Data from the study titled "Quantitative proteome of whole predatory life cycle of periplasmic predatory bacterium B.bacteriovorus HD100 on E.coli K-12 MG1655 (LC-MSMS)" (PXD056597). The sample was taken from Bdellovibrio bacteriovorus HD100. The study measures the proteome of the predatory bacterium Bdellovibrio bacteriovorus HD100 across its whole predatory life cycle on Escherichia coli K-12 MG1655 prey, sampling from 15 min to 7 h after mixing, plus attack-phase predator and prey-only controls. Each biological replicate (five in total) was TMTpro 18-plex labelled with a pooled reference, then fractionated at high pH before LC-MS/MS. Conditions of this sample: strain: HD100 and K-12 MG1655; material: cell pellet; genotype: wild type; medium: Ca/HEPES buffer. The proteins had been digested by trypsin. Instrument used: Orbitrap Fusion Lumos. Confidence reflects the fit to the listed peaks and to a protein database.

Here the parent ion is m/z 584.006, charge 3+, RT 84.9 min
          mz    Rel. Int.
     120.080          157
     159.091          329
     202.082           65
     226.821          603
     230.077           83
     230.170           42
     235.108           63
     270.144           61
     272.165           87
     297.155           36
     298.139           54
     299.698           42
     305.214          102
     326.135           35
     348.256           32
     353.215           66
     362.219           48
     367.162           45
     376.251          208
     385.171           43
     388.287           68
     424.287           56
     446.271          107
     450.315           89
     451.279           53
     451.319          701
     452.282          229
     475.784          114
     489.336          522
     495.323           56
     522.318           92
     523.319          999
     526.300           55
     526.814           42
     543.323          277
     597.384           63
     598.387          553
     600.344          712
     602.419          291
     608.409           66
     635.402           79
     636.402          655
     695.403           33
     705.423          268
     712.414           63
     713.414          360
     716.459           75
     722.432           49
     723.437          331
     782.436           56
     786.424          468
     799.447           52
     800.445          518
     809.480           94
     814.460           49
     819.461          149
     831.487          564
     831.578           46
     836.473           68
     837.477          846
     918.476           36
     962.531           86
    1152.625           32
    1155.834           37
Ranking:
1) (+304.21)-FALSNLSDFK(+304.21) | high, 99%
Modifications: a TMTpro tag on the N-terminus and a TMTpro tag on K10
Molecular formula: C69[13C]14H130N14[15N]4O22
Matched intensity: 52%
Bonds covered: 9 of 9
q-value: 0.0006
Order taken from the database: none
What each peak is:
| m/z | ion |
|---|---|
| 523.319 | b2 |
| 837.477 | b5 |
| 451.319 | y1 |
| 636.402 | b3 |
| 598.387 | y2 |
| 800.445 | y4 |
| 713.414 | y3 |
| 723.437 | b4 |
| 705.423 | b4-H2O |
| 452.282 | b1 |
| 120.080 | F immonium |
| 819.461 | b5-H2O |
| 305.214 | whole tag |
| 809.480 | a5 |
| 608.409 | a3 |
| 202.082 | internal-SN |
| 782.436 | y4-H2O |
| 495.323 | a2 |
| 424.287 | a1 |
| 299.698 | y2++ |
| 695.403 | y3-H2O |
| 1152.625 | b8 |
Likely co-fragmented peptide: (+304.21)-ALLNDMWGPGLTR [z=3] - y4 446.271, b2 489.336, y5 543.323, y6 600.344, b3 602.419, b4 716.459, y7 786.424, b5 831.487, b6 962.531